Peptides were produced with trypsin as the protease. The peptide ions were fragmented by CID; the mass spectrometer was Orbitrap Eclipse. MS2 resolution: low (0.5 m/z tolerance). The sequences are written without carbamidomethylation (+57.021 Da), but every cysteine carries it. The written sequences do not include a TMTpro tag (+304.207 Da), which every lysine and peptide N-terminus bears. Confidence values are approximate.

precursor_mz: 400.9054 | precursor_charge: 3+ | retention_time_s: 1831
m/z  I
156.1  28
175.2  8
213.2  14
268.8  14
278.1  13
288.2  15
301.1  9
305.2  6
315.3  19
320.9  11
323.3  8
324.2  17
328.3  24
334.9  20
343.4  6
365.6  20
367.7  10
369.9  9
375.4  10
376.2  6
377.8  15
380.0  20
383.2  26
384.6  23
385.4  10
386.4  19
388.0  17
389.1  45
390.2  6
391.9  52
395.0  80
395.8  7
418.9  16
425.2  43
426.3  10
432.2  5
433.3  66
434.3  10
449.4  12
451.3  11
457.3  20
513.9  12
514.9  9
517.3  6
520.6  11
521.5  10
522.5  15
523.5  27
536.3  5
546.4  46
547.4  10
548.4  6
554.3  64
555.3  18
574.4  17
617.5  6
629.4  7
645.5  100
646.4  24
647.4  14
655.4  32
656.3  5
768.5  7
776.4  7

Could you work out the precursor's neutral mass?
1199.694 Da, which is the difference m/z − 1.00728 multiplied by 3.

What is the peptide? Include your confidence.
QLTEHLR
Probability correct: 99%
Competing matches: none

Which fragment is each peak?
{"175.2": "y1", "288.2": "y2", "328.3": "y5²⁺", "389.1": "b4²⁺", "395.0": "precursor-H2O³⁺", "425.2": "y3", "426.3": "y3 isotope", "433.3": "b1", "434.3": "b1 isotope", "457.3": "b5²⁺", "513.9": "b6²⁺", "536.3": "y4-H2O", "546.4": "b2", "547.4": "b2 isotope", "554.3": "y4", "555.3": "y4 isotope", "629.4": "b3-H2O", "655.4": "y5", "656.3": "y5 isotope", "768.5": "y6", "776.4": "b4"}